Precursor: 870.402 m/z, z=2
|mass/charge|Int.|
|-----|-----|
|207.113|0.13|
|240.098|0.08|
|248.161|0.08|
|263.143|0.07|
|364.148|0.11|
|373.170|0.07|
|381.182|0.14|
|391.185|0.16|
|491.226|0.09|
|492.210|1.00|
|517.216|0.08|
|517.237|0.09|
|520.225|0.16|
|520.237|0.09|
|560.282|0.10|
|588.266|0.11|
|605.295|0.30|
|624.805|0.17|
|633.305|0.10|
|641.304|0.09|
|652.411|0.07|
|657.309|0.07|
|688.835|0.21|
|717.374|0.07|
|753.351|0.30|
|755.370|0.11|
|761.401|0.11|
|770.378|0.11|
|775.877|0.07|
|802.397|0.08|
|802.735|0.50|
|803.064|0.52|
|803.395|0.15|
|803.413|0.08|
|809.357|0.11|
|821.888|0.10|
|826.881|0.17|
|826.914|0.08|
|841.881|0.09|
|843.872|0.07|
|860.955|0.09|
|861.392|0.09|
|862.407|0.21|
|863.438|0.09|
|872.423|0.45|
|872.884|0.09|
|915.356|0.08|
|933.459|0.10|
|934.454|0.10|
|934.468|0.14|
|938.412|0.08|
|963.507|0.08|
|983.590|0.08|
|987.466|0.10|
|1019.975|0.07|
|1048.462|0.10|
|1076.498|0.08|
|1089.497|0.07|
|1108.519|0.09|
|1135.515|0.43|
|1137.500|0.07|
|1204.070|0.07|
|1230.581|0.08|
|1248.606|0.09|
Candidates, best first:
1) SFEQISDGDKLEEDK (secure, 99%)
Mods: none
Molecular formula: C73H114N18O31
Neutral mass: 1738.789 Da
Ion assignments: b4 492.210, y10 1135.515, b5 605.295, y13²⁺ 753.351, y12²⁺ 688.835, y11²⁺ 624.805, y14²⁺ 826.881, y4 520.225, y3 391.185, a2 207.113, b5-NH3 588.266, b3 364.148, y6 761.401, y8 933.459, y9 1048.462, y5 633.305, y11 1248.606, precursor-H2O²⁺ 861.392, y11-H2O 1230.581, b10-H2O 1089.497, y3-H2O 373.170

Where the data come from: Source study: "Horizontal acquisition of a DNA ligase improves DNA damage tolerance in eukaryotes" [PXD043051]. Origin (species): Adineta vaga. Recorded for this sample: material: whole animal soluble protein extract. The protease here was trypsin. Spectra were acquired on timsTOF Pro.